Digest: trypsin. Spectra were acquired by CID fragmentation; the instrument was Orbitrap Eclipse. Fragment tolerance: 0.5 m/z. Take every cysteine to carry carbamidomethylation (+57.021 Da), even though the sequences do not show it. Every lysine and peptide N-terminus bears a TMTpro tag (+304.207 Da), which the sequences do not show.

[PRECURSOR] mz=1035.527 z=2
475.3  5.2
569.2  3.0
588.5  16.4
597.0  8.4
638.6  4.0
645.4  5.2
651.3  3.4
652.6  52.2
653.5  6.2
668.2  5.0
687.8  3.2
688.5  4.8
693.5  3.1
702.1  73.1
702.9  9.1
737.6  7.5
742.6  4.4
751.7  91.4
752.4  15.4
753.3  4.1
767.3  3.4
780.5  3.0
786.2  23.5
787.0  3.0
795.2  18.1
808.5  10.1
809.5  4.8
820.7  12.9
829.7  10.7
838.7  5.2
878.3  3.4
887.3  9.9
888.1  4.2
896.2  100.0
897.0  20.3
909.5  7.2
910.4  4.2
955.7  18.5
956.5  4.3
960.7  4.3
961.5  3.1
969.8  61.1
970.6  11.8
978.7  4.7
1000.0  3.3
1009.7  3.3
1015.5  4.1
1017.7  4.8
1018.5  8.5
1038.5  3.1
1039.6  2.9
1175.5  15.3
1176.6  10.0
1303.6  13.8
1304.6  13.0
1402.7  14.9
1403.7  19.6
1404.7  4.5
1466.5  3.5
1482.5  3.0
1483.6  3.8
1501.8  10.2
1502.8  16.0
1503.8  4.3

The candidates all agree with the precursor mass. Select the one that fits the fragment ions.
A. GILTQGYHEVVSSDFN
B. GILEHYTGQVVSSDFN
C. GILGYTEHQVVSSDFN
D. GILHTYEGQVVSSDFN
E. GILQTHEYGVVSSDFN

It is C, GILGYTEHQVVSSDFN. b and y ion matches: 16 for A, 18 for B, 21 for C, 17 for D and 16 for E.

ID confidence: 0.99
Fragment annotation:
475.3,b_2
569.2,y_5
588.5,b_3 or b_8 2+
645.4,b_4
651.3,y_6-NH3
652.6,b_9 2+
668.2,y_6
702.1,b_10 2+
751.7,b_11 2+
767.3,y_7
780.5,a_5
795.2,b_12 2+
808.5,b_5
809.5,b_5 M+1
878.3,y_8-NH3
896.2,b_14 2+
909.5,b_6
910.4,b_6 M+1
969.8,b_15 2+
1015.5,y_9-NH3
1038.5,b_7
1175.5,b_8
1176.6,b_8 M+1
1303.6,b_9
1304.6,b_9 M+1
1402.7,b_10
1482.5,y_13
1501.8,b_11